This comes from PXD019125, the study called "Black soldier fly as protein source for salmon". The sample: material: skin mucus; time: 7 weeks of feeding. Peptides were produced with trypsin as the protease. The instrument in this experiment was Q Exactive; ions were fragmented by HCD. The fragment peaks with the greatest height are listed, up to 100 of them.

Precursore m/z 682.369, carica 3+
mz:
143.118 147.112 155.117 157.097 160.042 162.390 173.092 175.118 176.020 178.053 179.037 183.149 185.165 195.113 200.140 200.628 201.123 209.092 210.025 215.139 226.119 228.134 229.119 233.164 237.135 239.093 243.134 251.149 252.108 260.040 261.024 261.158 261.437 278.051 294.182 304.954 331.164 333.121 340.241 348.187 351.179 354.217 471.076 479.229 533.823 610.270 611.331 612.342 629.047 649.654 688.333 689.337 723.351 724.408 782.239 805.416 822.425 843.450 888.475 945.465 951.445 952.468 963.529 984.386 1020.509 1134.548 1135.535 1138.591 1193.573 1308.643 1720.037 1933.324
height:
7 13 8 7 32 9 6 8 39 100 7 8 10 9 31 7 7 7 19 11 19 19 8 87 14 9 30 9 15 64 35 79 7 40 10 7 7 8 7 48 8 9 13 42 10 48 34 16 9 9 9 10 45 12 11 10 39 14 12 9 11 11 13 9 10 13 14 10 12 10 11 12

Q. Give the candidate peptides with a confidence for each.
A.
1. FLVHNIKELEVLMMSNK: 0.99

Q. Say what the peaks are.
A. 147.112 -> y1 | 348.187 -> y3 | 479.229 -> y4 | 610.270 -> y5 | 723.351 -> y6 | 822.425 -> y7 | 951.445 -> y8 | 1193.573 -> y10 | 843.450 -> y14^2 | 261.158 -> b2 | 611.331 -> b5 | 724.408 -> b6 | 612.342 -> b10^2 | 331.164 -> y3-NH3 | 963.529 -> b8-H2O | 233.164 -> a2 | 333.121 -> int(MSN) | 351.179 -> int(VHN)

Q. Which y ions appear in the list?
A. y1, y3, y4, y5, y6, y7, y8, y10 and y14.